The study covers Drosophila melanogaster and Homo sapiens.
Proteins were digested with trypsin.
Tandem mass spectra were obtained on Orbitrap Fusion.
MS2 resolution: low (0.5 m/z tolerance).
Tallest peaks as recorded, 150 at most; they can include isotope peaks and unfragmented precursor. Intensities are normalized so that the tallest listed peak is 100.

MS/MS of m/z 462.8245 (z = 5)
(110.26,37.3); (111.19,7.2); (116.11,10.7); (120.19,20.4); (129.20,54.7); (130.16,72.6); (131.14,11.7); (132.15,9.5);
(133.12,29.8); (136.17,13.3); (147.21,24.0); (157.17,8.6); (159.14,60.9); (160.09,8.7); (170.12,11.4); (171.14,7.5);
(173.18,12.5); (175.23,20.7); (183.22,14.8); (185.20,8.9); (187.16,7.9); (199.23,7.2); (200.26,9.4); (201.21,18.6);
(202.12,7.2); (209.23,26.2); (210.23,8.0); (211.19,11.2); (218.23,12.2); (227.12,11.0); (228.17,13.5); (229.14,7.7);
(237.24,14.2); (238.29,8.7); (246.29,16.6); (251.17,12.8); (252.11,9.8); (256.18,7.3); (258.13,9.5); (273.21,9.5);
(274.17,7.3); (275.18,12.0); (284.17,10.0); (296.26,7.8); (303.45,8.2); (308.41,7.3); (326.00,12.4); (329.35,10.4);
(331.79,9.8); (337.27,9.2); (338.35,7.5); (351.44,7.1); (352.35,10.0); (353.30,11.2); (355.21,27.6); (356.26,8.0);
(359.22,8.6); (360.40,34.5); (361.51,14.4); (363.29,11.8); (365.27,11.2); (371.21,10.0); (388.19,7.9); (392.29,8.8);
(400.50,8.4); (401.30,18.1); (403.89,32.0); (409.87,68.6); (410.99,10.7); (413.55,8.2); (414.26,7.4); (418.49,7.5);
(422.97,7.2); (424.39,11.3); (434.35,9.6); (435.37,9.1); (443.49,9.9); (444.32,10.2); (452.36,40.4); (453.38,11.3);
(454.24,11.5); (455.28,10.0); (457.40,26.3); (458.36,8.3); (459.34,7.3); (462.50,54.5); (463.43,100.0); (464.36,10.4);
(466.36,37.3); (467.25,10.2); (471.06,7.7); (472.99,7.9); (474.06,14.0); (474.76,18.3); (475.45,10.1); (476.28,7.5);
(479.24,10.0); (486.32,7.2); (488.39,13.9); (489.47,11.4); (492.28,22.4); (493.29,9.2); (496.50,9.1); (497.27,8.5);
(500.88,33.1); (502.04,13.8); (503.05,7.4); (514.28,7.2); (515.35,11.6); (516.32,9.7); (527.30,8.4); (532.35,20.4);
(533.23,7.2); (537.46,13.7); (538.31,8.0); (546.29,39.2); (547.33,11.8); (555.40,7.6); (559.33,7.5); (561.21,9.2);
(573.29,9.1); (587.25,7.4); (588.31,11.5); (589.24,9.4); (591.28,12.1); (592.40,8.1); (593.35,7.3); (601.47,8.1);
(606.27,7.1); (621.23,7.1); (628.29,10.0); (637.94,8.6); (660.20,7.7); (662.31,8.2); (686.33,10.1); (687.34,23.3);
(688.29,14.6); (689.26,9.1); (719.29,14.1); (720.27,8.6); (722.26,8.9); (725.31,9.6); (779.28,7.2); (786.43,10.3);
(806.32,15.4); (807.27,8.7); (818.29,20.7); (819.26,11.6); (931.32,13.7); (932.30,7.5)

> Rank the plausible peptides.
#1 LNHNHSDIC[Carbamidomethyl]INWSGGLHHAK (99%)

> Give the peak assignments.
110.26 imm. H
129.20 y1-H2O
147.21 y1
159.14 imm. W
218.23 y2
228.17 b2
355.21 y3
356.26 y3 13C
360.40 y7++
365.27 b3
403.89 y8++
409.87 b7++
466.36 b8++
479.24 b4
492.28 y4
493.29 y4 13C
546.29 b9++
662.31 y6
719.29 y7
720.27 y7 13C
806.32 y8
807.27 y8 13C
818.29 b7
819.26 b7 13C

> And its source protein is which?
Histone deacetylase (HDAC3, Q9VNC2, Drosophila melanogaster), residues 123 to 142.

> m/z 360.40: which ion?
That's y7++ at m/z 360.40, in other words the last 7 residues (GGLHHAK), charge 2+.

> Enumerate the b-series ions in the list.
b2, b3, b4, b7, b8 and b9.

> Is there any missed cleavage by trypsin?
Missed cleavages: none.